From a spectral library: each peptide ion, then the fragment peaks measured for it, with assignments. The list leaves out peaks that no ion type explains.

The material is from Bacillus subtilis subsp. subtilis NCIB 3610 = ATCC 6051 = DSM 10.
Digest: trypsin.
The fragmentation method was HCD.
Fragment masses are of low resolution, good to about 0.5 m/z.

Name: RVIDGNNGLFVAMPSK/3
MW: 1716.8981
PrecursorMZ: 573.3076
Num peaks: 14
331.25 999 y3
369.15 292 b3
385.21 224 b7^2
413.92 425 b8^2
462.10 292 y4
533.17 418 y5
632.27 336 y6
655.24 248 b6
752.31 200 b7-17
779.29 541 y7
780.47 266 y7 iso1
826.30 617 b8
827.45 213 b8 iso1
939.45 294 b9
Chance of being right: 99%

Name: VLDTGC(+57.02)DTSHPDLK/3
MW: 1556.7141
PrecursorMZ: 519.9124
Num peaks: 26
213.09 491 b2
242.13 165 y2-18
260.17 999 y2
328.17 114 b3
375.18 125 y3
431.74 84 b8^2
454.22 89 y4-18
472.19 994 y4
473.20 187 y4 iso1
536.88 160 y9^2
565.40 376 y10^2
591.18 73 y5-18
609.28 140 y5
615.90 404 y11^2
664.34 197 y12-18^2
673.39 504 y12^2
696.23 193 y6
730.05 120 y13^2
797.32 243 y7
798.33 95 y7 iso1
912.45 399 y8
913.56 113 y8 iso1
1072.43 128 y9
1086.30 200 b10
1129.47 250 y10
1130.48 122 y10 iso1
Chance of being right: 99%

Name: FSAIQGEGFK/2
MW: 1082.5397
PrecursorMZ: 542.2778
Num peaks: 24
207.08 837 a2
217.11 797 b2-18
235.10 382 b2
276.13 85 y2-18
288.12 809 b3-18
294.16 113 y2
306.06 253 b3
351.24 456 y3
391.16 174 a4
419.30 96 b4
480.11 145 y4
533.41 124 precursor-18^2
537.26 723 y5
538.25 150 y5 iso1
665.22 696 y6
666.20 177 y6 iso1
773.23 217 b8-17
774.31 90 b8-17 iso1
778.30 582 y7
779.34 187 y7 iso1
849.36 999 y8
850.40 258 y8 iso1
936.39 676 y9
937.54 261 y9 iso1
Chance of being right: 99%

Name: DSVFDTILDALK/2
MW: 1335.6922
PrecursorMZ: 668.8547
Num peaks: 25
203.09 256 b2
260.21 106 y2
274.15 64 a3
284.12 827 b3-18
302.13 217 b3
331.23 225 y3
431.10 36 b4-18
446.16 273 y4
447.16 59 y4 iso1
449.12 66 b4
559.21 324 y5
560.27 64 y5 iso1
647.13 34 b6-18
672.27 157 y6
673.29 52 y6 iso1
773.38 342 y7
774.41 102 y7 iso1
870.38 82 y8-18
888.44 614 y8
889.54 258 y8 iso1
1017.51 87 y9-18
1035.47 999 y9
1036.56 506 y9 iso1
1134.64 65 y10
1135.70 53 y10 iso1
Chance of being right: 99%

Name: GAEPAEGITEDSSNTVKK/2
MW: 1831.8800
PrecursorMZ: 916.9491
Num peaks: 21
258.22 208 y2-17 or b3
275.17 170 y2
355.14 313 b4
374.12 49 y3
426.17 70 b5
475.23 69 y4
555.13 72 b6
589.31 77 y5
697.23 37 a8
704.31 97 y13^2
725.23 68 b8
763.38 157 y7
779.57 135 y15-18^2
788.58 999 y15^2
853.27 180 y16^2
878.39 161 y8
907.84 100 precursor-18^2
1007.29 96 y9
1090.42 64 y10-18
1108.44 521 y10
1109.42 354 y10 iso1
Chance of being right: 99%

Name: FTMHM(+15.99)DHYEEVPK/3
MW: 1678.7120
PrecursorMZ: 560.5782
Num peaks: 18
221.18 342 a2
226.15 217 y2-18
231.15 121 b2-18
244.11 999 y2
249.13 215 b2
325.21 172 y3-18
343.24 78 y3
352.23 60 a3
458.66 143 b7^2
472.29 141 y4
554.77 61 precursor-18^3
596.01 117 b9-18^2
601.21 92 y5
604.56 164 b9^2
650.86 140 y10^2
669.35 294 b10^2
716.34 140 y11^2
766.94 88 y12^2
Chance of being right: 98%